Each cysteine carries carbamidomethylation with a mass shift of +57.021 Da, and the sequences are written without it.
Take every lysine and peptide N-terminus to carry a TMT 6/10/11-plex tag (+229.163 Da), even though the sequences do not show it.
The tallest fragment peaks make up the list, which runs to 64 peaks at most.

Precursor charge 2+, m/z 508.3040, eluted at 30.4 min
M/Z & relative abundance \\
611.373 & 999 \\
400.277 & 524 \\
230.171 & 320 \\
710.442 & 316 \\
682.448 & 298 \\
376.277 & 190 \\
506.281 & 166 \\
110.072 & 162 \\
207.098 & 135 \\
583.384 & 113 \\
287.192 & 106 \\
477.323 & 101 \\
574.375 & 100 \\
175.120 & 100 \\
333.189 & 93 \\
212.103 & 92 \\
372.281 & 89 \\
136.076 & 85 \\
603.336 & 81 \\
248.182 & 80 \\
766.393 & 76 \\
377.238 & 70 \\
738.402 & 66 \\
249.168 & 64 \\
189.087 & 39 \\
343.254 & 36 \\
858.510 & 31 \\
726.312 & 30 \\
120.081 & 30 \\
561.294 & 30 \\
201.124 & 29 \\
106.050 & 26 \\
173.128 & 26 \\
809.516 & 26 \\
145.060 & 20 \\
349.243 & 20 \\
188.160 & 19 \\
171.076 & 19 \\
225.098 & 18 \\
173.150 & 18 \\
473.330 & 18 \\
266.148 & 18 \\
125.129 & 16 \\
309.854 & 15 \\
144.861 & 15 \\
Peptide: GLPNVVTS (prob. 99%)
Modified residues: only the fixed ones | Formula: C42[13C]4H79N10[15N]O14 | Theoretical neutral mass: 1014.5913 Da | Explained intensity: 61% | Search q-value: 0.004 | Source protein: Proteoglycan 4 (PRG4, Q92954) | Taxon: Homo sapiens | Residues whose order the peaks leave open: P3-N4
Assignments:
y_1 +S	106.050
y_2 +T	207.098
b_1 +G	287.192
b_2 +L	400.277
b_4 +PN	611.373
b_5 +V	710.442
b_6 +V	809.516
y_2-H2O	189.087
a_2	372.281
a_5	682.448
internal VT-CO	173.128
internal VT	201.124
internal PN	212.103
whole tag	230.171

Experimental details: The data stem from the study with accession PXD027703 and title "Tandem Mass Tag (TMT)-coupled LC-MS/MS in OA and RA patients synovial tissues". The sample is from Homo sapiens. Sample conditions: run type: fraction series; material: synovial tissue; mixed groups: rheumatoid arthritis pools and osteoarthritis pools; extract: high pH reversed-phase peptide fraction. The peptides come from proteins digested with trypsin. Mass spectrometer Q Exactive, fragmentation HCD.